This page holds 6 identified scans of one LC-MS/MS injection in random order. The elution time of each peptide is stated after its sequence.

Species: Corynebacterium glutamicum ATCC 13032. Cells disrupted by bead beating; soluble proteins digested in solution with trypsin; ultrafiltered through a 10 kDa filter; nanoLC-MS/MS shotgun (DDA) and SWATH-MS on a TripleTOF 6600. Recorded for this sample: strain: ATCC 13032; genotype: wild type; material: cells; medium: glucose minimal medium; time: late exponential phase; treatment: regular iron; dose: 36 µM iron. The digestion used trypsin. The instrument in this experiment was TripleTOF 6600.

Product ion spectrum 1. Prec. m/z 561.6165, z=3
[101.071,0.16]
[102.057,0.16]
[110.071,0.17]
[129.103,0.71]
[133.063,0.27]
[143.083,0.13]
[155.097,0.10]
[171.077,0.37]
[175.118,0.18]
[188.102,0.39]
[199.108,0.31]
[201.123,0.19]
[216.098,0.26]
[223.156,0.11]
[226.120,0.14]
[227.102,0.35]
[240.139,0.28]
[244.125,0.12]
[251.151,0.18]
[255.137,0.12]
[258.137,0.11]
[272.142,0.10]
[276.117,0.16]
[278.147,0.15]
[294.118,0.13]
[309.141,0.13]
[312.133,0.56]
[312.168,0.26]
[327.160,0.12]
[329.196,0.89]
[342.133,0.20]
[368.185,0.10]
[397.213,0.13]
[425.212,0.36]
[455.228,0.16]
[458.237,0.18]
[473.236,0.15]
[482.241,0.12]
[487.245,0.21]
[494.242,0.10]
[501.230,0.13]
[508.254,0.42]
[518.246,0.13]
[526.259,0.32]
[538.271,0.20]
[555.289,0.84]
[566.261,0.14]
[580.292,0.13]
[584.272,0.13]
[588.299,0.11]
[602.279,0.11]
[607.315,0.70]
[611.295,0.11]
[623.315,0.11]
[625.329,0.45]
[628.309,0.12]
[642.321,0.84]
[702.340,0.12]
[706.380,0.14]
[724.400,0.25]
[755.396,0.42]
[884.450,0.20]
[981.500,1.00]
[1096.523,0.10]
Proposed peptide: NTGSVKDPEISPEGPR - 99%
Peak identities:
[101.071,0.16] = ?
[102.057,0.16] = immonium E
[110.071,0.17] = ?
[129.103,0.71] = ?
[133.063,0.27] = ?
[143.083,0.13] = ?
[155.097,0.10] = ?
[171.077,0.37] = ?
[175.118,0.18] = y1
[188.102,0.39] = a2
[199.108,0.31] = ?
[201.123,0.19] = ?
[216.098,0.26] = b2
[223.156,0.11] = ?
[226.120,0.14] = ?
[227.102,0.35] = ?
[240.139,0.28] = ?
[244.125,0.12] = ?
[251.151,0.18] = ?
[255.137,0.12] = ?
[258.137,0.11] = ?
[272.142,0.10] = ?
[276.117,0.16] = ?
[278.147,0.15] = y5(2+)
[294.118,0.13] = ?
[309.141,0.13] = ?
[312.133,0.56] = ?
[312.168,0.26] = y3-NH3
[327.160,0.12] = ?
[329.196,0.89] = y3
[342.133,0.20] = ?
[368.185,0.10] = ?
[397.213,0.13] = ?
[425.212,0.36] = ?
[455.228,0.16] = ?
[458.237,0.18] = y4
[473.236,0.15] = ?
[482.241,0.12] = y9-H2O(2+)
[487.245,0.21] = ?
[494.242,0.10] = ?
[501.230,0.13] = ?
[508.254,0.42] = ?
[518.246,0.13] = ?
[526.259,0.32] = ?
[538.271,0.20] = y5-NH3
[555.289,0.84] = y5
[566.261,0.14] = ?
[580.292,0.13] = ?
[584.272,0.13] = ?
[588.299,0.11] = ?
[602.279,0.11] = ?
[607.315,0.70] = ?
[611.295,0.11] = ?
[623.315,0.11] = ?
[625.329,0.45] = ?
[628.309,0.12] = ?
[642.321,0.84] = y6
[702.340,0.12] = b7
[706.380,0.14] = ?
[724.400,0.25] = ?
[755.396,0.42] = y7
[884.450,0.20] = y8
[981.500,1.00] = y9
[1096.523,0.10] = y10
Elution time: 25.1 minutes

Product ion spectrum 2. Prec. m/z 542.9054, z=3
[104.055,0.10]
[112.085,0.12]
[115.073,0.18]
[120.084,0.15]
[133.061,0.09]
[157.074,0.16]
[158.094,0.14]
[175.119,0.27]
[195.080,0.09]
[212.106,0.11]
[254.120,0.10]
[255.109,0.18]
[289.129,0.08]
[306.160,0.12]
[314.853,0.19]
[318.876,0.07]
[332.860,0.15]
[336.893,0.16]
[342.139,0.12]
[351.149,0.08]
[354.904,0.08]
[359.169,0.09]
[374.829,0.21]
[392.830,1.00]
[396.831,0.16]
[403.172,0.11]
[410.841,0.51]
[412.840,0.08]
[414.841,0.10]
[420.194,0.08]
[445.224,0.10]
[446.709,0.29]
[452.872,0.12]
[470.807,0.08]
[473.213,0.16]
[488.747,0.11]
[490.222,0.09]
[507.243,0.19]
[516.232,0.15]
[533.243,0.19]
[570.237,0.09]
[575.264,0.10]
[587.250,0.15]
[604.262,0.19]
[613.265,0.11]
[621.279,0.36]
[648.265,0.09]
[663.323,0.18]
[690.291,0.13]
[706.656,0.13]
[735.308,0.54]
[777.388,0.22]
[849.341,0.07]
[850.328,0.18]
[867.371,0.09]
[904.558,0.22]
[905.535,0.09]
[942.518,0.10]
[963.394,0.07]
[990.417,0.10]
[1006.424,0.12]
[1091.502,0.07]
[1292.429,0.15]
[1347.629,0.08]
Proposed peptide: SDRNFDDRNSNMR - 99%
Peak identities:
[104.055,0.10] = immonium M
[112.085,0.12] = ?
[115.073,0.18] = ?
[120.084,0.15] = ?
[133.061,0.09] = ?
[157.074,0.16] = ?
[158.094,0.14] = y1-NH3
[175.119,0.27] = y1
[195.080,0.09] = ?
[212.106,0.11] = ?
[254.120,0.10] = y4(2+)
[255.109,0.18] = ?
[289.129,0.08] = y2-NH3
[306.160,0.12] = y2
[314.853,0.19] = ?
[318.876,0.07] = ?
[332.860,0.15] = ?
[336.893,0.16] = ?
[342.139,0.12] = b3-NH3
[351.149,0.08] = ?
[354.904,0.08] = ?
[359.169,0.09] = b3
[374.829,0.21] = ?
[392.830,1.00] = ?
[396.831,0.16] = ?
[403.172,0.11] = y3-NH3
[410.841,0.51] = ?
[412.840,0.08] = ?
[414.841,0.10] = ?
[420.194,0.08] = y3
[445.224,0.10] = ?
[446.709,0.29] = y7(2+)
[452.872,0.12] = ?
[470.807,0.08] = ?
[473.213,0.16] = b4
[488.747,0.11] = ?
[490.222,0.09] = ?
[507.243,0.19] = y4
[516.232,0.15] = ?
[533.243,0.19] = ?
[570.237,0.09] = ?
[575.264,0.10] = ?
[587.250,0.15] = ?
[604.262,0.19] = b10(2+)
[613.265,0.11] = ?
[621.279,0.36] = y5
[648.265,0.09] = ?
[663.323,0.18] = ?
[690.291,0.13] = ?
[706.656,0.13] = ?
[735.308,0.54] = b6
[777.388,0.22] = y6
[849.341,0.07] = ?
[850.328,0.18] = b7
[867.371,0.09] = ?
[904.558,0.22] = ?
[905.535,0.09] = ?
[942.518,0.10] = ?
[963.394,0.07] = ?
[990.417,0.10] = y8-NH3
[1006.424,0.12] = b8
[1091.502,0.07] = ?
[1292.429,0.15] = ?
[1347.629,0.08] = ?
Elution time: 12.2 minutes

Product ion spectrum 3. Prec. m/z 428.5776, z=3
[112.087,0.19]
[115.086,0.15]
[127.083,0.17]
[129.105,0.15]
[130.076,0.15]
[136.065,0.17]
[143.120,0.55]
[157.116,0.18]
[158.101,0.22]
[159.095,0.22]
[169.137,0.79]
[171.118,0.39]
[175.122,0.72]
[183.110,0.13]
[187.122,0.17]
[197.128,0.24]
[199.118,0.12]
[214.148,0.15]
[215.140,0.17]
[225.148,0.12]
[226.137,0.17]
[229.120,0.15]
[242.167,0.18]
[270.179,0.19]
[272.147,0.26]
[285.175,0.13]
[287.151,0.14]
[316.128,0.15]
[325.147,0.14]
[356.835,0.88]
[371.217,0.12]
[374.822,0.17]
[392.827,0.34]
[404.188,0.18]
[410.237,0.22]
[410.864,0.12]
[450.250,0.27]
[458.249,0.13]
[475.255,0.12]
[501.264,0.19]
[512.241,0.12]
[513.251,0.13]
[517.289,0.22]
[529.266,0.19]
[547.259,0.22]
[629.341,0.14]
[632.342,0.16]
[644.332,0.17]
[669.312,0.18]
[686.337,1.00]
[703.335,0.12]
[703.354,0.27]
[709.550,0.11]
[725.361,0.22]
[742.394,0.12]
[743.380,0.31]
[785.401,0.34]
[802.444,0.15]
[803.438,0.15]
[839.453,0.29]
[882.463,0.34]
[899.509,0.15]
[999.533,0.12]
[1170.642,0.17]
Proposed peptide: LGLTPVWEGRR - 99%
Peak identities:
[112.087,0.19] = immonium R-NH3
[115.086,0.15] = ?
[127.083,0.17] = ?
[129.105,0.15] = ?
[130.076,0.15] = ?
[136.065,0.17] = ?
[143.120,0.55] = a2
[157.116,0.18] = ?
[158.101,0.22] = ?
[159.095,0.22] = immonium W
[169.137,0.79] = ?
[171.118,0.39] = b2
[175.122,0.72] = y1
[183.110,0.13] = ?
[187.122,0.17] = ?
[197.128,0.24] = ?
[199.118,0.12] = ?
[214.148,0.15] = ?
[215.140,0.17] = ?
[225.148,0.12] = ?
[226.137,0.17] = ?
[229.120,0.15] = ?
[242.167,0.18] = ?
[270.179,0.19] = ?
[272.147,0.26] = ?
[285.175,0.13] = ?
[287.151,0.14] = ?
[316.128,0.15] = ?
[325.147,0.14] = ?
[356.835,0.88] = ?
[371.217,0.12] = y3-NH3
[374.822,0.17] = ?
[392.827,0.34] = ?
[404.188,0.18] = ?
[410.237,0.22] = ?
[410.864,0.12] = ?
[450.250,0.27] = y7(2+)
[458.249,0.13] = ?
[475.255,0.12] = ?
[501.264,0.19] = ?
[512.241,0.12] = ?
[513.251,0.13] = ?
[517.289,0.22] = y4
[529.266,0.19] = ?
[547.259,0.22] = ?
[629.341,0.14] = ?
[632.342,0.16] = ?
[644.332,0.17] = ?
[669.312,0.18] = ?
[686.337,1.00] = y5-NH3
[703.335,0.12] = ?
[703.354,0.27] = y5
[709.550,0.11] = ?
[725.361,0.22] = ?
[742.394,0.12] = ?
[743.380,0.31] = ?
[785.401,0.34] = y6-NH3
[802.444,0.15] = y6
[803.438,0.15] = ?
[839.453,0.29] = ?
[882.463,0.34] = y7-NH3
[899.509,0.15] = y7
[999.533,0.12] = ?
[1170.642,0.17] = y10
Elution time: 55.2 minutes

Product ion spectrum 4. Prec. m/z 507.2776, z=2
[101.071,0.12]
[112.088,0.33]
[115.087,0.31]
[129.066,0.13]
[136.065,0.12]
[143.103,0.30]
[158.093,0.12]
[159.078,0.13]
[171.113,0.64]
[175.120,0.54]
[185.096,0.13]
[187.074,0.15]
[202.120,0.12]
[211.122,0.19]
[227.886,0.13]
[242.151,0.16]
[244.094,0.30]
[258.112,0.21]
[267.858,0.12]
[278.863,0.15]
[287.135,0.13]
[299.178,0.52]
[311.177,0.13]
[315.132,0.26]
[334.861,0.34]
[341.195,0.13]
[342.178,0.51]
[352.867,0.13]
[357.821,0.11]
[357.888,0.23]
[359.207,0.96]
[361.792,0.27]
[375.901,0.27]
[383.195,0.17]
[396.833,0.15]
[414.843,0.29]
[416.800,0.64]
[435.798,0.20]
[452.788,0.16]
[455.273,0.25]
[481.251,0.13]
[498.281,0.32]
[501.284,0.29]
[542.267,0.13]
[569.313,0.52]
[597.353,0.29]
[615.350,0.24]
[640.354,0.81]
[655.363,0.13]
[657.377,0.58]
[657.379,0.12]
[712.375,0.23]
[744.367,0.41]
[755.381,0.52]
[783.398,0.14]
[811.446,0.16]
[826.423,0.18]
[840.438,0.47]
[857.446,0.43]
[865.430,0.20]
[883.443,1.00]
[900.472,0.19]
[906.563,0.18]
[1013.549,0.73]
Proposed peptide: LGADAARPSR - 99%
Peak identities:
[101.071,0.12] = ?
[112.088,0.33] = immonium R-NH3
[115.087,0.31] = ?
[129.066,0.13] = ?
[136.065,0.12] = ?
[143.103,0.30] = ?
[158.093,0.12] = y1-NH3
[159.078,0.13] = ?
[171.113,0.64] = b2
[175.120,0.54] = y1
[185.096,0.13] = ?
[187.074,0.15] = ?
[202.120,0.12] = ?
[211.122,0.19] = ?
[227.886,0.13] = ?
[242.151,0.16] = b3
[244.094,0.30] = internal GAD
[258.112,0.21] = internal ADA
[267.858,0.12] = ?
[278.863,0.15] = ?
[287.135,0.13] = ?
[299.178,0.52] = ?
[311.177,0.13] = ?
[315.132,0.26] = internal GADA
[334.861,0.34] = ?
[341.195,0.13] = y3-H2O
[342.178,0.51] = y3-NH3
[352.867,0.13] = ?
[357.821,0.11] = ?
[357.888,0.23] = ?
[359.207,0.96] = y3
[361.792,0.27] = ?
[375.901,0.27] = ?
[383.195,0.17] = ?
[396.833,0.15] = ?
[414.843,0.29] = ?
[416.800,0.64] = ?
[435.798,0.20] = ?
[452.788,0.16] = ?
[455.273,0.25] = ?
[481.251,0.13] = ?
[498.281,0.32] = precursor-H2O(2+)
[501.284,0.29] = ?
[542.267,0.13] = ?
[569.313,0.52] = y5-NH3
[597.353,0.29] = ?
[615.350,0.24] = ?
[640.354,0.81] = y6-NH3
[655.363,0.13] = b7
[657.377,0.58] = ?
[657.379,0.12] = y6
[712.375,0.23] = ?
[744.367,0.41] = ?
[755.381,0.52] = y7-NH3
[783.398,0.14] = ?
[811.446,0.16] = ?
[826.423,0.18] = y8-NH3
[840.438,0.47] = ?
[857.446,0.43] = ?
[865.430,0.20] = ?
[883.443,1.00] = y9-NH3
[900.472,0.19] = y9
[906.563,0.18] = ?
[1013.549,0.73] = precursor
Elution time: 11.1 minutes

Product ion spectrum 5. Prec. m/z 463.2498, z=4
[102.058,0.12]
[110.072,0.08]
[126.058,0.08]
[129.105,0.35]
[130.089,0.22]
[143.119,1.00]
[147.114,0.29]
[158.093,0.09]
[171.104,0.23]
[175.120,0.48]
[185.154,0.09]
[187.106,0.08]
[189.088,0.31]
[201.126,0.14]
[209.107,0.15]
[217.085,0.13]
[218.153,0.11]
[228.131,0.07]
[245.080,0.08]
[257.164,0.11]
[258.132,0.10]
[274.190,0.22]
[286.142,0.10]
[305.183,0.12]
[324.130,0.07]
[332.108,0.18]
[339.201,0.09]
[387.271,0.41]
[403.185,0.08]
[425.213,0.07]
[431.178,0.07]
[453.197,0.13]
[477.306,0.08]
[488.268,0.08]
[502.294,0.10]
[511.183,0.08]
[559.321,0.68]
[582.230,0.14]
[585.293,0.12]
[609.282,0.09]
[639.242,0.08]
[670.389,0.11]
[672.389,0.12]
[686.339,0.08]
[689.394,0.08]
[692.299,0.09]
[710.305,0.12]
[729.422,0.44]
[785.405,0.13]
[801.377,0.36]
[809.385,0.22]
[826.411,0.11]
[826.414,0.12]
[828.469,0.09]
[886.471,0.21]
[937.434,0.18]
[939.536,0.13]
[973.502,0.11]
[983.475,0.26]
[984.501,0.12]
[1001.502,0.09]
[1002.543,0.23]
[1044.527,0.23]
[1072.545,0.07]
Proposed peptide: VKAHDEEQIAGIGDLVR - 99%
Peak identities:
[102.058,0.12] = ?
[110.072,0.08] = immonium H
[126.058,0.08] = ?
[129.105,0.35] = ?
[130.089,0.22] = ?
[143.119,1.00] = ?
[147.114,0.29] = ?
[158.093,0.09] = y1-NH3
[171.104,0.23] = ?
[175.120,0.48] = y1
[185.154,0.09] = ?
[187.106,0.08] = ?
[189.088,0.31] = ?
[201.126,0.14] = ?
[209.107,0.15] = ?
[217.085,0.13] = ?
[218.153,0.11] = ?
[228.131,0.07] = ?
[245.080,0.08] = ?
[257.164,0.11] = y2-NH3
[258.132,0.10] = ?
[274.190,0.22] = y2
[286.142,0.10] = internal IGD
[305.183,0.12] = ?
[324.130,0.07] = internal AHD
[332.108,0.18] = ?
[339.201,0.09] = ?
[387.271,0.41] = y3
[403.185,0.08] = ?
[425.213,0.07] = ?
[431.178,0.07] = ?
[453.197,0.13] = ?
[477.306,0.08] = ?
[488.268,0.08] = ?
[502.294,0.10] = y4
[511.183,0.08] = ?
[559.321,0.68] = y5
[582.230,0.14] = ?
[585.293,0.12] = ?
[609.282,0.09] = ?
[639.242,0.08] = ?
[670.389,0.11] = ?
[672.389,0.12] = ?
[686.339,0.08] = ?
[689.394,0.08] = ?
[692.299,0.09] = ?
[710.305,0.12] = ?
[729.422,0.44] = y7
[785.405,0.13] = ?
[801.377,0.36] = ?
[809.385,0.22] = b7
[826.411,0.11] = ?
[826.414,0.12] = ?
[828.469,0.09] = ?
[886.471,0.21] = ?
[937.434,0.18] = b8
[939.536,0.13] = ?
[973.502,0.11] = ?
[983.475,0.26] = ?
[984.501,0.12] = ?
[1001.502,0.09] = ?
[1002.543,0.23] = ?
[1044.527,0.23] = ?
[1072.545,0.07] = ?
Elution time: 52.9 minutes

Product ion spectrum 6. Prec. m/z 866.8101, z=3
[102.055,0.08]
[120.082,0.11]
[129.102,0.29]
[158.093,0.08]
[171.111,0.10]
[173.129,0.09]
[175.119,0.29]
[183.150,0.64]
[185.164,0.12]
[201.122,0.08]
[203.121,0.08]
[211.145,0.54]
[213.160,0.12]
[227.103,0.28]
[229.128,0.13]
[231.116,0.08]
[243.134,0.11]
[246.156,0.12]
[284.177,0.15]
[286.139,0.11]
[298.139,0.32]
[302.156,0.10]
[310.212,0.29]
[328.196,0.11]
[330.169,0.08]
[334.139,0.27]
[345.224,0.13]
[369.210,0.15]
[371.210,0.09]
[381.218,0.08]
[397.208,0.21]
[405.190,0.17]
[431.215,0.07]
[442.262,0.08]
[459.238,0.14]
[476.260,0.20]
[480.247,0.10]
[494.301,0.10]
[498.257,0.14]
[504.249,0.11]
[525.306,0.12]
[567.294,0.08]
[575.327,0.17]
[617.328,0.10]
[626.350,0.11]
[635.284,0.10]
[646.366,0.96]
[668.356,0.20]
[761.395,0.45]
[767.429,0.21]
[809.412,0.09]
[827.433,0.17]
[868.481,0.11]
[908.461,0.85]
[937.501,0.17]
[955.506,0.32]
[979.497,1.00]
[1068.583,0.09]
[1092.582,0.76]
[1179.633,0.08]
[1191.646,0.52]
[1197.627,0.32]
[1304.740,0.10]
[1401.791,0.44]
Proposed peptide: LEKPEAVTSLEPIVLAFDAVMVAR - 99%
Peak identities:
[102.055,0.08] = immonium E
[120.082,0.11] = immonium F
[129.102,0.29] = ?
[158.093,0.08] = y1-NH3
[171.111,0.10] = internal AV
[173.129,0.09] = internal VT-CO
[175.119,0.29] = y1
[183.150,0.64] = internal PI-CO
[185.164,0.12] = internal IV-CO
[201.122,0.08] = internal VT
[203.121,0.08] = internal VM-CO
[211.145,0.54] = internal PI
[213.160,0.12] = internal IV
[227.103,0.28] = internal PE
[229.128,0.13] = y2-NH3
[231.116,0.08] = internal VM
[243.134,0.11] = b2
[246.156,0.12] = y2
[284.177,0.15] = ?
[286.139,0.11] = internal DAV
[298.139,0.32] = internal PEA
[302.156,0.10] = ?
[310.212,0.29] = internal PIV
[328.196,0.11] = y3-NH3
[330.169,0.08] = ?
[334.139,0.27] = internal AFD
[345.224,0.13] = y3
[369.210,0.15] = ?
[371.210,0.09] = ?
[381.218,0.08] = ?
[397.208,0.21] = internal PEAV
[405.190,0.17] = ?
[431.215,0.07] = internal TSLE
[442.262,0.08] = ?
[459.238,0.14] = y4-NH3
[476.260,0.20] = y4
[480.247,0.10] = ?
[494.301,0.10] = ?
[498.257,0.14] = internal PEAVT
[504.249,0.11] = ?
[525.306,0.12] = ?
[567.294,0.08] = ?
[575.327,0.17] = y5
[617.328,0.10] = ?
[626.350,0.11] = ?
[635.284,0.10] = ?
[646.366,0.96] = y6
[668.356,0.20] = b6
[761.395,0.45] = y7
[767.429,0.21] = b7
[809.412,0.09] = ?
[827.433,0.17] = ?
[868.481,0.11] = b8
[908.461,0.85] = y8
[937.501,0.17] = b9-H2O
[955.506,0.32] = b9
[979.497,1.00] = y9
[1068.583,0.09] = b10
[1092.582,0.76] = y10
[1179.633,0.08] = b11-H2O
[1191.646,0.52] = y11
[1197.627,0.32] = b11
[1304.740,0.10] = y12
[1401.791,0.44] = y13
Elution time: 98.9 minutes